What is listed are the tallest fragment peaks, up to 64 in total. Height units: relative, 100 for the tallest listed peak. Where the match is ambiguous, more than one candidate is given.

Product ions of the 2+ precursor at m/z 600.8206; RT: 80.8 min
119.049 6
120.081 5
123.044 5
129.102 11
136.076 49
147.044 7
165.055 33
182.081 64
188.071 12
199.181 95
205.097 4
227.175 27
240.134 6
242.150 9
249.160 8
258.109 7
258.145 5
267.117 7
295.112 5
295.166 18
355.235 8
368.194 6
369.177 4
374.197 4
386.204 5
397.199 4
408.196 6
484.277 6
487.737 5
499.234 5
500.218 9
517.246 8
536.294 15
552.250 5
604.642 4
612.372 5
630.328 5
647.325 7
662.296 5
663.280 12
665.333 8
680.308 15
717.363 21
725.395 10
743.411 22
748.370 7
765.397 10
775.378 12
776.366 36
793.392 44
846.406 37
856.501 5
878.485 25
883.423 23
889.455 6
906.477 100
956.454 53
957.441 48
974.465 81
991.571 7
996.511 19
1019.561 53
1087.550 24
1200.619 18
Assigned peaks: b7 906.477 | a2 199.181 | y7 974.465 | y1 182.081 | b8 1019.561 | y7-H2O 956.454 | immonium Y 136.076 | y7-NH3 957.441 | y6 846.406 | b2 227.175 | a7 878.485 | y8 1087.550 | b6 743.411 | y5 717.363 | y2 295.166 | internal KMYL 536.294 | b6-H2O 725.395 | internal LQ 242.150 | b3 355.235 | internal QEKM 517.246 | internal MY-CO 267.117 | internal QE 258.109 | a8 991.571 | b4 484.277 | internal MYL 408.196 | internal QEK-H2O 368.194 | b7-NH3 889.455 | internal EK-H2O 240.134 | internal EKMY 552.250 | b5 612.372 | internal QEK 386.204 | internal EK 258.145 | internal MY 295.112 | y7++ 487.737
Sequences that fit:
1. ILQEKMYLY (confidence 99%)
Mods: none; Elemental formula: C57H89N11O15S; Theoretical neutral mass: 1199.6260 Da; Share of listed intensity explained: 71%; Cleavages seen: 8 of 8; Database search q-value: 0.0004; Protein: Epidermal retinol dehydrogenase 2 (SDR16C5, Q8N3Y7); Protein positions: 258-266; Species: Homo sapiens

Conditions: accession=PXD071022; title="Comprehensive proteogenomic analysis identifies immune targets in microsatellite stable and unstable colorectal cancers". The sample comes from Homo sapiens. Conditions of this sample: material: primary tumor tissue (colon); clinical group: mucinous adenocarcinoma; extract: HLA class I peptides (W6/32 immunoprecipitation). The peptides under study were measured in the absence of a protease digestion step. Acquisition instrument: Orbitrap Ascend.